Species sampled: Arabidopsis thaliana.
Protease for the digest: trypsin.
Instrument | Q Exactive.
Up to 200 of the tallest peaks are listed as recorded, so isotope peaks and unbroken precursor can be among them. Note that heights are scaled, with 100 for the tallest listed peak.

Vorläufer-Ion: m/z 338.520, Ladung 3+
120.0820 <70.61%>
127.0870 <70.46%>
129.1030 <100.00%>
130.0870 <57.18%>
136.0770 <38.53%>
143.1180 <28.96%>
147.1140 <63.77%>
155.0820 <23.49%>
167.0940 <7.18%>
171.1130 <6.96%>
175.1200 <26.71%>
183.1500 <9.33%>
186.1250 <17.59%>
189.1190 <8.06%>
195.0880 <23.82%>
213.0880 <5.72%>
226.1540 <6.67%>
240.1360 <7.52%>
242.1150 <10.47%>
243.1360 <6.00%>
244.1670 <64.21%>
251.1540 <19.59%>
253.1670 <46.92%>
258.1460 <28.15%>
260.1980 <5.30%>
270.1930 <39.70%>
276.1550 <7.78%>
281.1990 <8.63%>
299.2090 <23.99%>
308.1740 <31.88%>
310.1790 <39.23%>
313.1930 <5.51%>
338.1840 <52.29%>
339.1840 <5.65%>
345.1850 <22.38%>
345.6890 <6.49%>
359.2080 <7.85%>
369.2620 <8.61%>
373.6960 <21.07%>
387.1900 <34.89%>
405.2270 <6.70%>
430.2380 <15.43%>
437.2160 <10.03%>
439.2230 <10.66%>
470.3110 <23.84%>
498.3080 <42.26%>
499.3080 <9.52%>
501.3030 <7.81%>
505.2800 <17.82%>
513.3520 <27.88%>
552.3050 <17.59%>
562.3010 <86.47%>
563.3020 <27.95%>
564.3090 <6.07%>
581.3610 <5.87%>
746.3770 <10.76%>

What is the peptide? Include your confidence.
{"GPLGHIEYK": "very strong"}

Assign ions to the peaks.
- 129.1030: y1-H2O
- 127.0870: a2
- 147.1140: y1
- 130.0870: y1-NH3
- 310.1790: y2
- 136.0770: imm(Y)
- 308.1740: int. LGH
- 155.0820: b2
- 345.1850: y5(2+)
- 373.6960: y6(2+)
- 552.3050: y4
- 430.2380: y7(2+)
- 746.3770: y6
- 439.2230: y3
- 437.2160: int. GHIE
- 405.2270: int. PLGH
- 345.6890: y5(2+) isotope